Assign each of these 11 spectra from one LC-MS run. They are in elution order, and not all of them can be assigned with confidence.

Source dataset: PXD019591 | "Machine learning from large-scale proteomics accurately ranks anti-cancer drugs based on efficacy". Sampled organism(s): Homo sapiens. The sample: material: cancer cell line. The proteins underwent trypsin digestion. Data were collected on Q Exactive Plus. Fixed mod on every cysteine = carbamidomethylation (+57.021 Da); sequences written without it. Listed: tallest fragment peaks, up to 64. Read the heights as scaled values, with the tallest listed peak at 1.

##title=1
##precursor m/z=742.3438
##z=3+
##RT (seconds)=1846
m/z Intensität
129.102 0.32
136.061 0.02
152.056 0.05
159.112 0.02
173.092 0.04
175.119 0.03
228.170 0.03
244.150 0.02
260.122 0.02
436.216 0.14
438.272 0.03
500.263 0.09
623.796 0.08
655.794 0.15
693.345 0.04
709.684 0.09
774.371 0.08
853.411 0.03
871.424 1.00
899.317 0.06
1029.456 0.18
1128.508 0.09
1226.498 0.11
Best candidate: S[Phospho]RSGSSQELDVKPSASPQER
Probability: 25%
Could also be: SRSGS[Phospho]SQELDVKPSASPQER (20%); SRS[Phospho]GSSQELDVKPSASPQER (20%); SRSGSS[Phospho]QELDVKPSASPQER (20%)
Observed mass: 2224.010 Da
Ion assignments for the leading candidate: 175.119 y1, 774.371 y7, 871.424 y8, 436.216 y8 2+, 500.263 y9 2+, 899.317 b8, 1226.498 b11, 853.411 y8-H2O, 1029.456 b10-H3PO4, 709.684 p-H3PO4 3+, 228.170 internal VK

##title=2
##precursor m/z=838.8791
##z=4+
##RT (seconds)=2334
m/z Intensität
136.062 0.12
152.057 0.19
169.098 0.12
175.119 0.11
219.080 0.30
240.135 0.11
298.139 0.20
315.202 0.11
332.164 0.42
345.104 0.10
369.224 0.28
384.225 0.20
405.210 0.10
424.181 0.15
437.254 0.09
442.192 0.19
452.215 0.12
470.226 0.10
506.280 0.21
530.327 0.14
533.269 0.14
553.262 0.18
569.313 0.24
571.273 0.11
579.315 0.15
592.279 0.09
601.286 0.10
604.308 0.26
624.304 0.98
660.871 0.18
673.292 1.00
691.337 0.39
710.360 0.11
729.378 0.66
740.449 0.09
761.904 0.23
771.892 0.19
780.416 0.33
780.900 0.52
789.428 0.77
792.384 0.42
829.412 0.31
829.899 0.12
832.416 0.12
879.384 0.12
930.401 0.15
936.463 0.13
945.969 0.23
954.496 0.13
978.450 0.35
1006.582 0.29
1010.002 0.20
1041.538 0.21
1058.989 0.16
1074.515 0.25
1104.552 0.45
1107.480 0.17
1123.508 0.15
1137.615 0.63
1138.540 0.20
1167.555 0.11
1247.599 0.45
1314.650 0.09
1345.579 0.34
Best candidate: SDSIRPALNSPVERPS[Phospho]SDQEEGETSAQTER
Probability: 40%
Could also be: SDSIRPALNSPVERPSS[Phospho]DQEEGETSAQTER (40%); SDSIRPALNS[Phospho]PVERPSSDQEEGETSAQTER (5%)
Observed mass: 3351.487 Da
Ion assignments for the leading candidate: 175.119 y1, 405.210 y3, 533.269 y4, 604.308 y5, 691.337 y6, 792.384 y7, 978.450 y9, 1107.480 y10, 954.496 b9, 1041.538 b10, 761.904 b14 2+, 1058.989 b19 2+, 1123.508 b20 2+, 452.215 y8-H2O 2+, 945.969 b18-H3PO4 2+, 1010.002 b19-H3PO4 2+, 1074.515 b20-H3PO4 2+, 1167.555 b22-H3PO4 2+

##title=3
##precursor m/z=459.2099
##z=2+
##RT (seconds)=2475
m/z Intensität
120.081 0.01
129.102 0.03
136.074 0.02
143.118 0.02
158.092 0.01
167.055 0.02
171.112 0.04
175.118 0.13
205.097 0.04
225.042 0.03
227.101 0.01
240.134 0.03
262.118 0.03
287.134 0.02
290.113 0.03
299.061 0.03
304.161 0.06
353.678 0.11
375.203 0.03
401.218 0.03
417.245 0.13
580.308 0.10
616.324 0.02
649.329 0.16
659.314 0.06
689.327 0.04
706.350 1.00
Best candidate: IGS[Phospho]YIER
Probability: 99%
Mods: phosphorylation on S3
Observed mass: 916.405 Da
Ion assignments: 175.118 y1, 304.161 y2, 417.245 y3, 580.308 y4, 171.112 b2, 158.092 y1-NH3, 287.134 y2-NH3, 649.329 y5-H3PO4, 706.350 y6-H3PO4, 353.678 y6-H3PO4 2+, 240.134 b3-H3PO4, 143.118 a2, 136.074 immonium Y

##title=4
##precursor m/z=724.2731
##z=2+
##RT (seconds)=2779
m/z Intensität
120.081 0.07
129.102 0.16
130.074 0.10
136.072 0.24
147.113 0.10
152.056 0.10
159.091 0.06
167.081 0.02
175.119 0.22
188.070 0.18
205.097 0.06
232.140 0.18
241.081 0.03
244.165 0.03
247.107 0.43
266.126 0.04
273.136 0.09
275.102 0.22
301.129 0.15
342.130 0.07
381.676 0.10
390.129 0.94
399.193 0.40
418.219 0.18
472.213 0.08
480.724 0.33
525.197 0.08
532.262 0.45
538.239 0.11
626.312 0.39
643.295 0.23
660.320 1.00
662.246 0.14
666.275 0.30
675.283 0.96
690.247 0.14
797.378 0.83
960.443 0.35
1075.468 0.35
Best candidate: [Acetyl]-S[Phospho]YDYHQNWGR
Probability: 99%
Mods: acetylation on the N-terminus and phosphorylation on S1
Observed mass: 1446.532 Da
Ion assignments: 175.119 y1, 232.140 y2, 418.219 y3, 532.262 y4, 660.320 y5, 797.378 y6, 399.193 y6 2+, 960.443 y7, 480.724 y7 2+, 1075.468 y8, 538.239 y8 2+, 643.295 y5-NH3, 472.213 y7-NH3 2+, 275.102 b2-H3PO4, 390.129 b3-H3PO4, 690.247 b5-H3PO4, 675.283 p-H3PO4 2+, 266.126 internal HQ, 273.136 internal YH-CO, 301.129 internal YH, 159.091 immonium W

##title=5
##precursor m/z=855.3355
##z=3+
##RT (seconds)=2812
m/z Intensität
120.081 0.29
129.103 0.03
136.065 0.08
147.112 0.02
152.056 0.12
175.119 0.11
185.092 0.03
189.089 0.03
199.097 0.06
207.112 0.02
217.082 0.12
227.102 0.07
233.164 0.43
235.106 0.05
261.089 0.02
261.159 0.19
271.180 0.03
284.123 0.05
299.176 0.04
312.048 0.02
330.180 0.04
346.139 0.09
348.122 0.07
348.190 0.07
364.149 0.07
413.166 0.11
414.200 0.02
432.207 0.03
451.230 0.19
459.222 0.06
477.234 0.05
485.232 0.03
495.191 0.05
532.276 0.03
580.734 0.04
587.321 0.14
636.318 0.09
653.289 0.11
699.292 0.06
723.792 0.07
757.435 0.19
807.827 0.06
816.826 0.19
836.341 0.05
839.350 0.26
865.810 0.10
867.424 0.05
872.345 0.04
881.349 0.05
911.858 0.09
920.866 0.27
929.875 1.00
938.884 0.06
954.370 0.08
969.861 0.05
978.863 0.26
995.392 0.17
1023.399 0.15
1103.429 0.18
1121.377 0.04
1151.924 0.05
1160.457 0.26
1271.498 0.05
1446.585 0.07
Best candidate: IFSEMPEGESAQHS[Phospho]DGESDFER
Probability: 99%
Mods: phosphorylation on S14
Observed mass: 2562.985 Da
Ion assignments: 175.119 y1, 451.230 y3, 653.289 y5, 839.350 y7, 954.370 y8, 1121.377 y9, 865.810 y15 2+, 978.863 y17 2+, 261.159 b2, 348.190 b3, 477.234 b4, 1023.399 y9-H3PO4, 1160.457 y10-H3PO4, 580.734 y10-H3PO4 2+, 1446.585 y13-H3PO4, 723.792 y13-H3PO4 2+, 816.826 y15-H3PO4 2+, 881.349 y16-H3PO4 2+, 929.875 y17-H3PO4 2+, 969.861 y17-H2O 2+, 995.392 y18-H3PO4 2+, 1103.429 y20-H3PO4 2+, 330.180 b3-H2O, 459.222 b4-H2O, 233.164 a2, 207.112 internal FS-CO, 217.082 internal SE, 227.102 internal PE, 235.106 internal FS, 261.089 internal EM, 284.123 internal PEG, 346.139 internal FSE-H2O, 348.122 internal SEM, 364.149 internal FSE, 413.166 internal PEGE, 495.191 internal FSEM, 120.081 immonium F

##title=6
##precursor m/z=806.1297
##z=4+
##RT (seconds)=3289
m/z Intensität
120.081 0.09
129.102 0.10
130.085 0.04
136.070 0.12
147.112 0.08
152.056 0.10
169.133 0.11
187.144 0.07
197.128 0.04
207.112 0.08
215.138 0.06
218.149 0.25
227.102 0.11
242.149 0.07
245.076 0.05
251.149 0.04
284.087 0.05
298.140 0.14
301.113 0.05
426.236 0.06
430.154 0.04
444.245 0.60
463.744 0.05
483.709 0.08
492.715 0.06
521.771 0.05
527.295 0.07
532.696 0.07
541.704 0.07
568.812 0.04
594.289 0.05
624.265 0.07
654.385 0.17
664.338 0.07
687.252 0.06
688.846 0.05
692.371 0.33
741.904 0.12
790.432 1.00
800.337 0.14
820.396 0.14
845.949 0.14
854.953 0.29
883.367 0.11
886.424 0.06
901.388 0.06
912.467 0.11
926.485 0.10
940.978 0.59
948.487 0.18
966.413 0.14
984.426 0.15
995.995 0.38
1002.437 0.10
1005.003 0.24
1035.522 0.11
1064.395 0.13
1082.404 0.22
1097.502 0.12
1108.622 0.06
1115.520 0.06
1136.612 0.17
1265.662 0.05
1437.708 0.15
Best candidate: S[Phospho]FSMHDLTTIQGDEPVGQRPYQPLPEAK
Probability: 60%
Could also be: SFS[Phospho]MHDLTTIQGDEPVGQRPYQPLPEAK (35%)
Observed mass: 3220.490 Da
Ion assignments for the leading candidate: 147.112 y1, 218.149 y2, 444.245 y4, 654.385 y6, 692.371 y12 2+, 741.904 y13 2+, 790.432 y14 2+, 527.295 y14 3+, 854.953 y15 2+, 912.467 y16 2+, 940.978 y17 2+, 1005.003 y18 2+, 129.102 y1-H2O, 130.085 y1-NH3, 426.236 y4-H2O, 845.949 y15-H2O 2+, 995.995 y18-H2O 2+, 687.252 b6-H3PO4, 800.337 b7-H3PO4, 901.388 b8-H3PO4, 1002.437 b9-H3PO4, 1082.404 b9-H2O, 541.704 b9-H2O 2+, 1115.520 b10-H3PO4, 169.133 internal PV-CO, 187.144 internal LT-CO, 197.128 internal PV, 215.138 internal LT, 227.102 internal EP, 242.149 internal IQ, 245.076 internal DE, 298.140 internal PEA, 301.113 internal QGD, 430.154 internal QGDE, 120.081 immonium F

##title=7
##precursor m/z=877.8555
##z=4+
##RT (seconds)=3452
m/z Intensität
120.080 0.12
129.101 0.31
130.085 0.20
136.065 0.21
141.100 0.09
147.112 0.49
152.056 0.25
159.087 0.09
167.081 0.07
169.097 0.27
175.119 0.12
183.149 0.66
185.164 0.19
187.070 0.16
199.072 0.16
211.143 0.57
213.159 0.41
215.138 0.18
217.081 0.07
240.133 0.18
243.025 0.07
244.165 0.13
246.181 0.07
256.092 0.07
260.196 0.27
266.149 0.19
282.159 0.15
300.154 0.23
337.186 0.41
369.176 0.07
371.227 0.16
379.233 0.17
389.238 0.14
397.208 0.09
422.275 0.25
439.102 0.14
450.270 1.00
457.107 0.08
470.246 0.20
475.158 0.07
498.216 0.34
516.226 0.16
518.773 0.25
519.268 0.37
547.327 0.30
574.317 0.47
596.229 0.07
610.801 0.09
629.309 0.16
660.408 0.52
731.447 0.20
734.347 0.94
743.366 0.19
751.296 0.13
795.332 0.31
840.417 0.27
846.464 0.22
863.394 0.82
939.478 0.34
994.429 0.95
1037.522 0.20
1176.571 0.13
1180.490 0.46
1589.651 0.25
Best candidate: LPPAAPIADSENNNSTMAS[Phospho]AS[Phospho]EGEMECGQELK
Probability: 20%
Could also be: LPPAAPIADSENNNS[Phospho]TMAS[Phospho]ASEGEMECGQELK (20%); LPPAAPIADSENNNS[Phospho]T[Phospho]MASASEGEMECGQELK (10%); LPPAAPIADSENNNST[Phospho]MAS[Phospho]ASEGEMECGQELK (10%)
Observed mass: 3507.393 Da
Ion assignments for the leading candidate: 147.112 y1, 260.196 y2, 389.238 y3, 574.317 y5, 734.347 y6, 863.394 y7, 994.429 y8, 1180.490 y10, 211.143 b2, 379.233 b4, 450.270 b5, 547.327 b6, 660.408 b7, 731.447 b8, 846.464 b9, 129.101 y1-H2O, 130.085 y1-NH3, 371.227 y3-H2O, 183.149 a2, 422.275 a5, 169.097 internal PA, 187.070 internal AD, 199.072 internal SE-H2O, 217.081 internal SE, 240.133 internal PAA, 266.149 internal PPA, 300.154 internal IAD, 337.186 internal PPAA, 397.208 internal PIAD, 475.158 internal ECGQ

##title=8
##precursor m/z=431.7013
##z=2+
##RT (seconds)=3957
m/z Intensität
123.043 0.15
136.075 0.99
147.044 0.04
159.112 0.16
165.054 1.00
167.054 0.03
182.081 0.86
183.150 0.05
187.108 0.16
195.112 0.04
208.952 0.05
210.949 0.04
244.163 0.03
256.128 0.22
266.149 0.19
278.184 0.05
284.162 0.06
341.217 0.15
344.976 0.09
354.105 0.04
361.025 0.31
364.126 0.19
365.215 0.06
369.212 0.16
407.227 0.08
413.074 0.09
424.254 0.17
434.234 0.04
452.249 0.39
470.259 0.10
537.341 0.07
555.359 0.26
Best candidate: SVS[Phospho]LTIY
Probability: 90%
Could also be: S[Phospho]VSLTIY (5%)
Mods: phosphorylation on S3
Observed mass: 861.388 Da
Ion assignments for the leading candidate: 182.081 y1, 187.108 b2, 354.105 b3, 256.128 b3-H3PO4, 369.212 b4-H3PO4, 470.259 b5-H3PO4, 159.112 a2, 136.075 immonium Y

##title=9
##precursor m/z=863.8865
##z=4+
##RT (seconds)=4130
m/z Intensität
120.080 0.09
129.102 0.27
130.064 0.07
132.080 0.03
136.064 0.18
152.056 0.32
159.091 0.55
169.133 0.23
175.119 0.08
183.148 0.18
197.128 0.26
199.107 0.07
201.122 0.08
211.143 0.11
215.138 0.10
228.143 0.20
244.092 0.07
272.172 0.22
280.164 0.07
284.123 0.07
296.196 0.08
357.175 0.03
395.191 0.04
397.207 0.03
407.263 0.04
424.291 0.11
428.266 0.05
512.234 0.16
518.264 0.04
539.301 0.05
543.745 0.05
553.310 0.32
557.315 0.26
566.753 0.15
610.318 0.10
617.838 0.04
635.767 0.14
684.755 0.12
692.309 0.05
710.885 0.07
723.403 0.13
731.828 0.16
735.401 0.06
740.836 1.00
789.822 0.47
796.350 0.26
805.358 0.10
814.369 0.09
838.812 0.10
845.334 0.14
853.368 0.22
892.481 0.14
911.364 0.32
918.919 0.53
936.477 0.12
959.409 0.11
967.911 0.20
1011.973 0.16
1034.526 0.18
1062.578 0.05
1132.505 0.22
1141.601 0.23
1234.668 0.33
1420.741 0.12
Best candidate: KVPVPEGLDLDAWINEPLS[Phospho]DS[Phospho]ESEDERPR
Probability: 45%
Could also be: KVPVPEGLDLDAWINEPLS[Phospho]DSES[Phospho]EDERPR (45%)
Observed mass: 3451.517 Da
Ion assignments for the leading candidate: 175.119 y1, 272.172 y2, 428.266 y3, 557.315 y4, 838.812 y13 2+, 424.291 b4, 1234.668 b12, 617.838 b12 2+, 1420.741 b13, 710.885 b13 2+, 539.301 y4-H2O, 543.745 y9-H3PO4 2+, 684.755 y11-H3PO4 2+, 789.822 y13-H3PO4 2+, 911.364 y15-H3PO4 2+, 967.911 y16-H3PO4 2+, 211.143 b2-NH3, 407.263 b4-NH3, 284.123 internal PEG, 296.196 internal VPV, 357.175 internal INE, 397.207 internal PEGL, 512.234 internal PEGLD, 159.091 immonium W

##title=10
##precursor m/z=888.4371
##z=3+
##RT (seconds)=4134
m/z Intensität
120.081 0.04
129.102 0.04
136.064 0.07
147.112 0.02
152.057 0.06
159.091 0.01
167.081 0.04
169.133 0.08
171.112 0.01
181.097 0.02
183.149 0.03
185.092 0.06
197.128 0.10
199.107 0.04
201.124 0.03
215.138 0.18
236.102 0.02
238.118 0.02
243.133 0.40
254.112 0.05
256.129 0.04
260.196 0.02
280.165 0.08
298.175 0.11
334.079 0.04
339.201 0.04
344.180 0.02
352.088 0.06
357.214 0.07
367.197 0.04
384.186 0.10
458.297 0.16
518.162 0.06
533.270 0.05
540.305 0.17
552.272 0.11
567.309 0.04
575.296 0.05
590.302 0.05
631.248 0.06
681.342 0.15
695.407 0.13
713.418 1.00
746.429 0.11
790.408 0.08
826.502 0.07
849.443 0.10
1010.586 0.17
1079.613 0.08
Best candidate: IEIPVT[Phospho]PTGQSVPSS[Phospho]PSIPGTPTLK
Probability: 50%
Could also be: IEIPVTPTGQS[Phospho]VPSS[Phospho]PSIPGTPTLK (30%); IEIPVTPT[Phospho]GQSVPSS[Phospho]PSIPGTPTLK (5%)
Observed mass: 2662.289 Da
Ion assignments for the leading candidate: 147.112 y1, 260.196 y2, 458.297 y4, 713.418 y7, 357.214 y7 2+, 826.502 y8, 1010.586 y10, 681.342 y13 2+, 243.133 b2, 129.102 y1-H2O, 695.407 y7-H2O, 1079.613 y11-H3PO4, 540.305 y11-H3PO4 2+, 215.138 a2, 167.081 internal PS-H2O, 169.133 internal PV-CO, 171.112 internal PT-CO, 181.097 internal PT-H2O, 185.092 internal PS, 197.128 internal PV, 199.107 internal PT, 201.124 internal SI, 238.118 internal PTG-H2O, 256.129 internal PTG, 280.165 internal PSI-H2O, 298.175 internal PSI, 334.079 internal PSS[Phospho]-H2O, 352.088 internal PSS[Phospho], 384.186 internal PTGQ, 567.309 internal PGTPTL

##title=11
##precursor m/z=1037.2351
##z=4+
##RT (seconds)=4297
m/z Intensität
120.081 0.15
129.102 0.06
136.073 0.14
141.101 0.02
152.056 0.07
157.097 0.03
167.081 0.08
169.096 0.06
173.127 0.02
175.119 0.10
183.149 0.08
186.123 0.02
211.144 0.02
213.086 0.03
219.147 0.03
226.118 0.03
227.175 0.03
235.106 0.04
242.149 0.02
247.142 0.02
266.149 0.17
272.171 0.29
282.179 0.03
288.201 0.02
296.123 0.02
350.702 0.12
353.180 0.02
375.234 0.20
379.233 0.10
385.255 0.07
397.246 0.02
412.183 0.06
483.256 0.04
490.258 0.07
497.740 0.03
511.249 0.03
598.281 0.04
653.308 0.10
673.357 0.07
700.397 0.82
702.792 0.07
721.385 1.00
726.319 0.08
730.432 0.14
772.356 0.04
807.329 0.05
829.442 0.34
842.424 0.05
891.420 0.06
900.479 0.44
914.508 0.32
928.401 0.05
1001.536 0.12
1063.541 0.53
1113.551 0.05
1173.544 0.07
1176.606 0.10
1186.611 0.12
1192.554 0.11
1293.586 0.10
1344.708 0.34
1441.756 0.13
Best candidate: SSFNPDAQVFVPIGSQDSSLSNSPS[Phospho]PSFGQSPSPTFIPR
Probability: 50%
Could also be: SSFNPDAQVFVPIGSQDSSLSNSPSPS[Phospho]FGQSPSPTFIPR (10%)
Observed mass: 4144.911 Da
Ion assignments for the leading candidate: 175.119 y1, 272.171 y2, 385.255 y3, 730.432 y6, 914.508 y8, 1001.536 y9, 1186.611 y11, 891.420 y16 2+, 1192.554 b11, 842.424 y16-H3PO4 2+, 928.401 b9-H2O, 412.183 internal PDAQ, 483.256 internal PIGSQ, 511.249 internal PDAQV, 598.281 internal PIGSQD, 120.081 immonium F